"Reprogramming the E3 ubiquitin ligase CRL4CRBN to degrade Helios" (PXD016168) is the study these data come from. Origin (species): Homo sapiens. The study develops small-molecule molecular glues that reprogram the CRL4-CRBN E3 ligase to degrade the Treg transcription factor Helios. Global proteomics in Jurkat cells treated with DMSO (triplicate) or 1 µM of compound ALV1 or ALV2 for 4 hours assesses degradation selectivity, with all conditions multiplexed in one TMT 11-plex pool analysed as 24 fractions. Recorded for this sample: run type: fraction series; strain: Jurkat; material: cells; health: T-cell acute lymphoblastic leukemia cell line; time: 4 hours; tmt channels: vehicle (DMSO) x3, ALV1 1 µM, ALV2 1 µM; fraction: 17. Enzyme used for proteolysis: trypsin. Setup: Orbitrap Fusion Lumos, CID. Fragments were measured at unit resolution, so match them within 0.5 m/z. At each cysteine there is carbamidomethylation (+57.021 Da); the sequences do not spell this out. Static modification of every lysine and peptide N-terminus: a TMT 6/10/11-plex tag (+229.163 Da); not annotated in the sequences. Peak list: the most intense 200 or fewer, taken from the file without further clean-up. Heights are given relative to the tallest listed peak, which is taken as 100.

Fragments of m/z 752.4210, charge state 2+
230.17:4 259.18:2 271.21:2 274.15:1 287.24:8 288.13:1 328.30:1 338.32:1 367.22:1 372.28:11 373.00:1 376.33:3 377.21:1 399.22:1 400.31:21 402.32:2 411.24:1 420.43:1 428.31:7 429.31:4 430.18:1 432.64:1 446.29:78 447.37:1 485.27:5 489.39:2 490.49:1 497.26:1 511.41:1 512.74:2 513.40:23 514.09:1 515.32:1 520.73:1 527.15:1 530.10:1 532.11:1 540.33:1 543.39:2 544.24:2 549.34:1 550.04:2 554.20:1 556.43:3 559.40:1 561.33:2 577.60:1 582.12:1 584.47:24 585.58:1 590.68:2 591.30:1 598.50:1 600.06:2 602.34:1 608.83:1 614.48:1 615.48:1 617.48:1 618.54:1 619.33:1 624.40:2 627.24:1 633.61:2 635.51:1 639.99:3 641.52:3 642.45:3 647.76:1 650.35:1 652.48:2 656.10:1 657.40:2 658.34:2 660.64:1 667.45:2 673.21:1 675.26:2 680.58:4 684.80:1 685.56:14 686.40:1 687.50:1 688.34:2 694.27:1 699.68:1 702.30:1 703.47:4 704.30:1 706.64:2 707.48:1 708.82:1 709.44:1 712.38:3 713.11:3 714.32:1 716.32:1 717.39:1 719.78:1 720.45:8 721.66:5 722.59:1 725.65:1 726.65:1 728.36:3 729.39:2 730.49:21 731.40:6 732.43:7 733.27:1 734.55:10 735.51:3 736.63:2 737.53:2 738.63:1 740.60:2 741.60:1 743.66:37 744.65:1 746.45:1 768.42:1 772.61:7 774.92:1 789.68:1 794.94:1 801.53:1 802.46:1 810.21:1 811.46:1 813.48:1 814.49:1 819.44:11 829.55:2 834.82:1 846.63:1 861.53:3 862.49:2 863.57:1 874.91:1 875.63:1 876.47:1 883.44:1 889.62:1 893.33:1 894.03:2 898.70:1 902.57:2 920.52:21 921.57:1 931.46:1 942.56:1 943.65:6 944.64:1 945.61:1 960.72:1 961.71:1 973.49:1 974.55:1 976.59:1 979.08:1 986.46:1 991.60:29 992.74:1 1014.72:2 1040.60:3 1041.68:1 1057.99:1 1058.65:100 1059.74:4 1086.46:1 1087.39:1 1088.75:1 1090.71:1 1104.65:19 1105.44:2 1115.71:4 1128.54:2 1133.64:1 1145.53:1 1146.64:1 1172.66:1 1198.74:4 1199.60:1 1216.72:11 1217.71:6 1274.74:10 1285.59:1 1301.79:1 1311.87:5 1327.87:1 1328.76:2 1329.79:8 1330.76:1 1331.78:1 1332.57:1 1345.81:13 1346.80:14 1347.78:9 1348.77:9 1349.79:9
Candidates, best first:
1. GLLATSGNDGTIR | 99%
Modifications: only the fixed ones; Elemental formula: C60[13C]4H111N18[15N]O22; Calculated monoisotopic mass: 1502.8256 Da; Mass error: +1.3 ppm; Cleavages seen: 12 of 12; Protein match: Probable E3 ubiquitin-protein ligase HERC1 (HERC1, Q15751); Residues: 3441-3453; Residues the ladder does not order: none
Peak annotations:
446.29 y4
732.43 y7
819.44 y8
920.52 y9
991.60 y10
1104.65 y11
287.24 b1
400.31 b2
513.40 b3
584.47 b4
685.56 b5
772.61 b6
829.55 b7
943.65 b8
1058.65 b9
1115.71 b10
1216.72 b11
1329.79 b12
271.21 y2-NH3
428.31 y4-H2O
658.34 y6-NH3
902.57 y9-H2O
1040.60 b9-H2O
1198.74 b11-H2O
1311.87 b12-H2O
556.43 a4
372.28 a2 or y3-NH3
743.66 parent-H2O²⁺
447.37 y4 isotope
585.58 b4 isotope
686.40 b5 isotope
733.27 y7 isotope
921.57 y9 isotope
944.64 b8 isotope
992.74 y10 isotope
1041.68 b9-H2O isotope
1059.74 b9 isotope
1199.60 b11-H2O isotope
1330.76 b12 isotope